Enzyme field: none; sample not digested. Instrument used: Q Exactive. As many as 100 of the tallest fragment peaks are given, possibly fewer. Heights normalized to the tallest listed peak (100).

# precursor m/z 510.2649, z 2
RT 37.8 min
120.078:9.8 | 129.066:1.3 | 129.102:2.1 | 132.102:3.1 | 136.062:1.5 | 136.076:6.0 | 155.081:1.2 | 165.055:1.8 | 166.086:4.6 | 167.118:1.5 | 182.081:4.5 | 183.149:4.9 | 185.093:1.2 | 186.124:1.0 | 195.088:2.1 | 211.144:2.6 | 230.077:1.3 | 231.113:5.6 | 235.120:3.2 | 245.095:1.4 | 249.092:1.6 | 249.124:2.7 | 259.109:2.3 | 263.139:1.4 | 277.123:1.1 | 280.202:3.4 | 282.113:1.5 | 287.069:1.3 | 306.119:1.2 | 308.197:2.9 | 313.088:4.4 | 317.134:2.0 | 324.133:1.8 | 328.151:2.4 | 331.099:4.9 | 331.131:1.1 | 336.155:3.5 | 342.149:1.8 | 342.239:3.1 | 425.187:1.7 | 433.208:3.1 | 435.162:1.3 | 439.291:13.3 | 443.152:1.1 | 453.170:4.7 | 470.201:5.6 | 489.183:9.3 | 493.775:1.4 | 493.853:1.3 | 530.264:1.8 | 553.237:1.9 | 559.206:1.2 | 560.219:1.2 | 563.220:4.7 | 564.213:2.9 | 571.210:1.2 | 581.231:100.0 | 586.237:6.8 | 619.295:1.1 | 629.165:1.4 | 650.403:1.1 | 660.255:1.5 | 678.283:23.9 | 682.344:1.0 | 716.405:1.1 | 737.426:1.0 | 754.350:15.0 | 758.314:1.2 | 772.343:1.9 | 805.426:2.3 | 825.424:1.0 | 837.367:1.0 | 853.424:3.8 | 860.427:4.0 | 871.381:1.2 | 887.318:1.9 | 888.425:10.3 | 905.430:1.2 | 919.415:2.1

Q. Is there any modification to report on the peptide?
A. No, nothing to report.

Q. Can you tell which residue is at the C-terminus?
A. Leucine or isoleucine (L/I).

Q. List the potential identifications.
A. {"HGEEQPPIL": "99%"}

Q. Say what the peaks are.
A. 132.102 = y1; 183.149 = int PI-CO; 195.088 = b2; 211.144 = int PI; 282.113 = b5-H2O^2+; 306.119 = b3-H2O; 308.197 = int PPI; 324.133 = b3; 331.131 = b6-NH3^2+; 342.239 = y3; 435.162 = b4-H2O; 439.291 = y4; 453.170 = b4; 553.237 = a5; 563.220 = b5-H2O; 564.213 = b5-NH3; 581.231 = b5; 678.283 = b6; 758.314 = b7-NH3; 825.424 = y7; 860.427 = a8; 888.425 = b8

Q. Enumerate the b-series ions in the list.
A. b2, b3, b4, b5, b6 and b8.

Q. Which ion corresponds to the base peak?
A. The annotation at m/z 581.231 is b5, which stands for the first 5 residues (HGEEQ), charge 1+.